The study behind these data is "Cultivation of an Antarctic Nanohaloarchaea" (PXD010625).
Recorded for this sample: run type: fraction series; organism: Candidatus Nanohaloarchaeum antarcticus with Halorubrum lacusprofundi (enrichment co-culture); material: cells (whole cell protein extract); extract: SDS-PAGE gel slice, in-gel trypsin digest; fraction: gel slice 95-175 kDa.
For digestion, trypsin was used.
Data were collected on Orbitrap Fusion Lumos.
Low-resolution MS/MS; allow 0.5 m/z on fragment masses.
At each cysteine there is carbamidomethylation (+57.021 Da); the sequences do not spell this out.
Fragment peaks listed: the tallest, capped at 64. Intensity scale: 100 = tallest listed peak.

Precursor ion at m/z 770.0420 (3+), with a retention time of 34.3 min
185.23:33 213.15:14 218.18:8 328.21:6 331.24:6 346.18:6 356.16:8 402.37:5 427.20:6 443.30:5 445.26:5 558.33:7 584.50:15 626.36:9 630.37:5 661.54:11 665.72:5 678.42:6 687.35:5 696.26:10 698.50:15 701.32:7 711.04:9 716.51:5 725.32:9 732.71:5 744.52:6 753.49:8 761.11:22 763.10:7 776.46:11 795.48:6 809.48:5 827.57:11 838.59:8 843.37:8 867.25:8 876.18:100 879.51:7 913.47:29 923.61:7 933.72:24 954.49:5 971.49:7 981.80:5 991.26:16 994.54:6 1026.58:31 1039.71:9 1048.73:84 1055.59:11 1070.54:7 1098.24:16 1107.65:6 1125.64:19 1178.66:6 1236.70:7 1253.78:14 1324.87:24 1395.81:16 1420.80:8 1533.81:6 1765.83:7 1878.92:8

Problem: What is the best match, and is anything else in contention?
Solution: LVDDDPEEAAQVIHDCVAIAK
Probability: 99%

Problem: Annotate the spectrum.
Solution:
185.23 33 a2
213.15 14 b2
218.18 8 y2
328.21 6 b3
331.24 6 ?
346.18 6 ?
356.16 8 ?
402.37 5 y4
427.20 6 ?
443.30 5 b4
445.26 5 ?
558.33 7 b5
584.50 15 y16³⁺
626.36 9 ?
630.37 5 ?
661.54 11 y6
665.72 5 ?
678.42 6 ?
687.35 5 ?
696.26 10 ?
698.50 15 y13²⁺ or b13²⁺
701.32 7 ?
711.04 9 ?
716.51 5 ?
725.32 9 ?
732.71 5 y20³⁺
744.52 6 ?
753.49 8 ?
761.11 22 ?
763.10 7 y14²⁺
776.46 11 y7
795.48 6 ?
809.48 5 ?
827.57 11 y15²⁺
838.59 8 ?
843.37 8 ?
867.25 8 y16-H2O²⁺
876.18 100 y16²⁺
879.51 7 ?
913.47 29 y8 or b8
923.61 7 ?
933.72 24 y17²⁺
954.49 5 ?
971.49 7 ?
981.80 5 ?
991.26 16 y18²⁺
994.54 6 ?
1026.58 31 y9
1039.71 9 y19-H2O²⁺
1048.73 84 y19²⁺
1055.59 11 b10
1070.54 7 ?
1098.24 16 y20²⁺
1107.65 6 y10-H2O
1125.64 19 y10
1178.66 6 ?
1236.70 7 y11-NH3
1253.78 14 y11
1324.87 24 y12
1395.81 16 y13 or b13
1420.80 8 ?
1533.81 6 ?
1765.83 7 ?
1878.92 8 ?

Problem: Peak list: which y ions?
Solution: y2, y4, y6, y7, y9, y10, y11, y12, y14, y15, y16, y17, y18, y19 and y20.

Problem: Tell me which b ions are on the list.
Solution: b2, b3, b4, b5 and b10.

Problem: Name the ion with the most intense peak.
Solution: The m/z 876.18 peak is y16²⁺, meaning the last 16 residues (PEEAAQVIHDCVAIAK), charge 2+.

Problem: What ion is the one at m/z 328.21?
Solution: The peak at m/z 328.21 is assigned to b3, which represents the first 3 residues (LVD), charge 1+.